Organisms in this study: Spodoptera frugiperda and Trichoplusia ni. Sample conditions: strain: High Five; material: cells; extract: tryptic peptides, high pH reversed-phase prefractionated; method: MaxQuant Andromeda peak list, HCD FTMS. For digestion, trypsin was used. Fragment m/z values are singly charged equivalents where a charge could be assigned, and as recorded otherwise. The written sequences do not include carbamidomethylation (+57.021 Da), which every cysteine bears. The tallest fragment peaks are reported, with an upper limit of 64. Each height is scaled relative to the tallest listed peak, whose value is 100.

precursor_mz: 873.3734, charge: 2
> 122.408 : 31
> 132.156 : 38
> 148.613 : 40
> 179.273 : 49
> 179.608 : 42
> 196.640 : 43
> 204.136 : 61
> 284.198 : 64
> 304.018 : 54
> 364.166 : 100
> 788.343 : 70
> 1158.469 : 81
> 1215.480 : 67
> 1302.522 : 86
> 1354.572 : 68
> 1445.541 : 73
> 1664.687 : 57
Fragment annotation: {"y2": 204.136, "b3": 284.198, "y3": 364.166, "y10": 1158.469, "y11": 1215.480, "y12": 1302.522}
Best candidate: GLLCSGPDHGECVCGK 90%
Elemental formula: C69H112N22O25S3 | Precursor error: -0.5 ppm | Intensity explained: 45% | Bonds covered: 6 of 15 | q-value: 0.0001 | Precursor neutral mass: 1744.732 Da | Residues whose order the peaks leave open: G1-L3, P7-V13, G15-K16